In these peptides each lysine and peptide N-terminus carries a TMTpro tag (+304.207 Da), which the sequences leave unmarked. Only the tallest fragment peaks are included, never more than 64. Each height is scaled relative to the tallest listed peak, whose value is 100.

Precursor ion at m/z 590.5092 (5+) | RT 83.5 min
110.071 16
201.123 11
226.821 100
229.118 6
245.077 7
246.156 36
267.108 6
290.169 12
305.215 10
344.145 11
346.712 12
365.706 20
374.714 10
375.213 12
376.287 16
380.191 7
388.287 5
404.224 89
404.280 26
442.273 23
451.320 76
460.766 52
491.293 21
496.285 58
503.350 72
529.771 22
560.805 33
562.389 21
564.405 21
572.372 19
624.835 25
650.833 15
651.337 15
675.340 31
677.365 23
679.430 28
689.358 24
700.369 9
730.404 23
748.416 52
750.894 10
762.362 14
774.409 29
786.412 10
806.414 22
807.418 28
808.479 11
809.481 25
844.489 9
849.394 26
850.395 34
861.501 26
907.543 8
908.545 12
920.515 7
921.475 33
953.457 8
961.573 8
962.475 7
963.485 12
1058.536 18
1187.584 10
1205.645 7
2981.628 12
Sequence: HHLDLAEGAEATVIEHFVSLNDAR
Assignment confidence: near certain, 99%
Chemical formula: C123[13C]7H203N35[15N]2O41
Calculated monoisotopic mass: 2947.5113 Da
Mass error: -0.6 ppm
Cleavages seen: 18 of 23
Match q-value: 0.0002
Residues whose order the peaks leave open: G8-A9, S19-D22, A23-R24
Marked peaks: b4++ 404.224, b6++ 496.285, b5++ 460.766, y2 246.156, y8 921.475, b7++ 560.805, y6 675.340, y7 774.409, b9++ 624.835, b10++ 689.358, b1 442.273, y9++ 529.771, y9 1058.536, H immonium 110.071, y11++ M+1 651.337, y11++ 650.833, b2++ 290.169, b3++ 346.712, y10 1187.584, tag ion 305.215, y13++ 750.894, y14++ 786.412, y12++ 700.369, int(IEH) 380.191

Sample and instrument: Digestion: trypsin. Recorded on Orbitrap Fusion Lumos.